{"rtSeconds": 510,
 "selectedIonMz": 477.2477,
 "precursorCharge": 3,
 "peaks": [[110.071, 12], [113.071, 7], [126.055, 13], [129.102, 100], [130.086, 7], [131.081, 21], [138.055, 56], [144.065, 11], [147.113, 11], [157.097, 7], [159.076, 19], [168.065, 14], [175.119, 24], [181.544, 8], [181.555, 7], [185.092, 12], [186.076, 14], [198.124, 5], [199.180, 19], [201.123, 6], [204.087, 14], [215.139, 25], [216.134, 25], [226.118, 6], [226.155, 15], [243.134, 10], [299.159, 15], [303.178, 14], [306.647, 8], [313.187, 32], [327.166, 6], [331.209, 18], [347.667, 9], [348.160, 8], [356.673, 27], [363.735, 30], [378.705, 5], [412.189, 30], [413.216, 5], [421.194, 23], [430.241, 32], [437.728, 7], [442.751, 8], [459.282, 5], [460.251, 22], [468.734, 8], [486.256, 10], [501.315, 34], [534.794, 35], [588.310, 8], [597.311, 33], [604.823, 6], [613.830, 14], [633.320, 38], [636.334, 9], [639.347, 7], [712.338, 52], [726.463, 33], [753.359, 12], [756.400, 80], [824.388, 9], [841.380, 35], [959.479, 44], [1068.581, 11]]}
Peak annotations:
y1: 147.113
y12++: 636.334
b2: 159.076
b8: 841.380
y1-H2O: 129.102
y1-NH3: 130.086
b13-H2O++: 633.320
a2: 131.081
ID: ASGMLSFFRGTAGK
Confidence: 0.60
Close rivals: something else (0.40)
Precursor neutral mass: 1428.721 Da

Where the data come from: The study's record names Escherichia coli and Homo sapiens. The sample: strain: A549; material: cells; treatment: no fixation; dose: 1 mM labeling reagent; time: 30 min labeling; medium: Ham's F-12K with 10% FBS. Peptides were produced with trypsin as the protease. Instrument used: Orbitrap Eclipse. Fragmentation used: HCD.